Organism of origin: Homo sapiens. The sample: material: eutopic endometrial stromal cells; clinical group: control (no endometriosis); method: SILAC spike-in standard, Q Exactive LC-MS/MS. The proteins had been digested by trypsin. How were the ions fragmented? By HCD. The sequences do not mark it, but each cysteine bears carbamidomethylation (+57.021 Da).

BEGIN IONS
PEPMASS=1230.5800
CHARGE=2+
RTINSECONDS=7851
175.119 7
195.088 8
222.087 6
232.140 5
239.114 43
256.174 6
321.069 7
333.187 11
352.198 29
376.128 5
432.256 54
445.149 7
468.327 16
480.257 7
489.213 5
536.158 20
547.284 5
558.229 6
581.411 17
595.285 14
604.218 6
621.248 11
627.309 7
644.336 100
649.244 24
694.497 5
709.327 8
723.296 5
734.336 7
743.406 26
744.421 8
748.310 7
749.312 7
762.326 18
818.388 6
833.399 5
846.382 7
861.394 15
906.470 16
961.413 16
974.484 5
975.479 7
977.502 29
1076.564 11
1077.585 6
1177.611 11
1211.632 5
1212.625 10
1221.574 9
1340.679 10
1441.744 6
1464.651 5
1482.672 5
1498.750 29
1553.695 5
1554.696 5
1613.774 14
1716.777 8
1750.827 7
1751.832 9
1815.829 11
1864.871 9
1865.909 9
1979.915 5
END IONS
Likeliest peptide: THIQDNHDGTYTVAYVPDVTGR picked at isotope +1
Probability: 0.90
Formula: C106H159N31O37
Matched intensity: 68%
Backbone bonds with an ion: 20 of 21
Organism: Homo sapiens
Fragment matches: 644.34 = y6+; 432.26 = y4+; 239.11 = b2+; 1498.75 = y14+; 977.50 = y9+; 352.20 = b3+; 743.41 = y7+; 906.47 = y8+; 961.41 = b8+; 1613.77 = y15+; 595.29 = b5+; 1177.61 = y11+; 1815.83 = b16+; 1076.56 = y10+; 333.19 = y3+; 1340.68 = y12+; 1221.57 = precursor-NH3++; 1864.87 = y17+; 1751.83 = y16+ M+1; 1716.78 = b15+; 709.33 = b6+; 627.31 = y6-NH3+; 846.38 = b7+; 480.26 = b4+; 175.12 = y1+; 1750.83 = y16+; 818.39 = a7+; 1441.74 = y13+; 1464.65 = b13-H2O+; 1979.92 = y18+; 232.14 = y2+; 1554.70 = b14+ M+1; 1482.67 = b13+; 547.28 = y5+; 1553.70 = b14+